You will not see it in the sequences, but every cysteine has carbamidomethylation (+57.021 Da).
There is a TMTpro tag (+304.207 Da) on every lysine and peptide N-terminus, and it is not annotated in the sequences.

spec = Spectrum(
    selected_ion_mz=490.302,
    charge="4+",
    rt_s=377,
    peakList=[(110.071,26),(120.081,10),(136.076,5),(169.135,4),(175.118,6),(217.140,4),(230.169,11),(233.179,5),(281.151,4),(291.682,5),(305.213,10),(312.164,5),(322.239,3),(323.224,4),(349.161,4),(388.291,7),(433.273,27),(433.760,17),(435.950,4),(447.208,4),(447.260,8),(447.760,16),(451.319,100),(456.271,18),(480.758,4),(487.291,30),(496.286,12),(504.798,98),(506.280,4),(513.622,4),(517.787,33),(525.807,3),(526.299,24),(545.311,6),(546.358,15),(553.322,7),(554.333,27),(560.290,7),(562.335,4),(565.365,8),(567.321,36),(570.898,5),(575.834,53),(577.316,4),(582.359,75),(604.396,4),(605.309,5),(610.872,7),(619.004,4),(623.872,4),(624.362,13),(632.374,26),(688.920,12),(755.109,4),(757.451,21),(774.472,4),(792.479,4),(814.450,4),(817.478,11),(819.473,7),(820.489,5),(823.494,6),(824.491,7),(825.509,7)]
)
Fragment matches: imm H = 110.071 | y(2)²⁺ = 291.682 | tag ion = 305.213 | int PNH = 349.161 | b(1) = 433.273 | b(5)²⁺ = 447.760 | y(1) = 451.319 | b(6)-NH3²⁺ = 517.787 | b(6)²⁺ = 526.299 | b(2) = 546.358 | b(7)-NH3²⁺ = 567.321 | b(7)²⁺ = 575.834 | y(2) = 582.359 | b(8)-NH3²⁺ = 623.872 | b(8)²⁺ = 632.374 | b(9)²⁺ = 688.920 | b(4) = 757.451
Best hit: QLPNHR(+0.98)VLIMK
Probability: 80%
Precursor neutral mass: 1957.179 Da

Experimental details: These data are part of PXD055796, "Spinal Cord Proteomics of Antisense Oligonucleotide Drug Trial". Taxon: Homo sapiens. Recorded for this sample: run type: fraction series; material: spinal cord tissue; extract: high-pH reversed-phase peptide fraction; fraction: 23. The proteins were cleaved with trypsin. Data were collected with HCD fragmentation on Orbitrap Astral.